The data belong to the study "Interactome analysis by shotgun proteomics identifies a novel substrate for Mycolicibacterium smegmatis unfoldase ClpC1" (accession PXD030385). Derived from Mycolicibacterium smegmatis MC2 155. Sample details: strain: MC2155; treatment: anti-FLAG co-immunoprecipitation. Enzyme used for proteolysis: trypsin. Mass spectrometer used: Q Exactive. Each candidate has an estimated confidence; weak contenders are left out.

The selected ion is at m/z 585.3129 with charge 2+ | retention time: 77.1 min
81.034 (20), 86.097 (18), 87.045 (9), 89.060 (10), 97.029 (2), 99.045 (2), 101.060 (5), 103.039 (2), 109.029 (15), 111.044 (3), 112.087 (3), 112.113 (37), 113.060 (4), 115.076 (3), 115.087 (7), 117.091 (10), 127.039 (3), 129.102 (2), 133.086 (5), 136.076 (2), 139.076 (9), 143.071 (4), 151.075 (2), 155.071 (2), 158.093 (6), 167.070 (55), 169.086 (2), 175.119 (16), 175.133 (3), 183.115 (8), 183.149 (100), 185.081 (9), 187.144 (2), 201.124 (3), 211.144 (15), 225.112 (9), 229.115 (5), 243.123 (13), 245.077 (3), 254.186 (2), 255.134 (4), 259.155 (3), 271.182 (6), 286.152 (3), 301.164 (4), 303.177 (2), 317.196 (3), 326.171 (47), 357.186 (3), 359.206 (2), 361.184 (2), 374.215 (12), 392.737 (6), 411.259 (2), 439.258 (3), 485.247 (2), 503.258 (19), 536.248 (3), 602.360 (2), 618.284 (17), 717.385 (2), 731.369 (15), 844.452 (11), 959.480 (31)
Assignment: [+26.0157]-AIDLIDEAGAR, probability 0.90
Modified residues: an acetaldehyde adduct on the N-terminus
Intensity explained: 52%
Backbone bonds with an ion: 8 of 10
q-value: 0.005
Protein: ATP-dependent Clp protease ATP-binding subunit ClpC1 (clpC1, A0R574)
Protein's organism: Mycolicibacterium smegmatis
Precursor neutral mass: 1168.611 Da
Assignments: immonium L/I at 86.097 | immonium R-NH3 at 112.087 | y1-NH3 at 158.093 | y1 at 175.119 | a2 at 183.149 | b2 at 211.144 | int. DE at 245.077 | y3-NH3 at 286.152 | y3 at 303.177 | b3 at 326.171 | y4-NH3 at 357.186 | y4 at 374.215 | a4 at 411.259 | b4 at 439.258 | y5-H2O at 485.247 | y5 at 503.258 | y6 at 618.284 | y7 at 731.369 | y8 at 844.452 | y9 at 959.480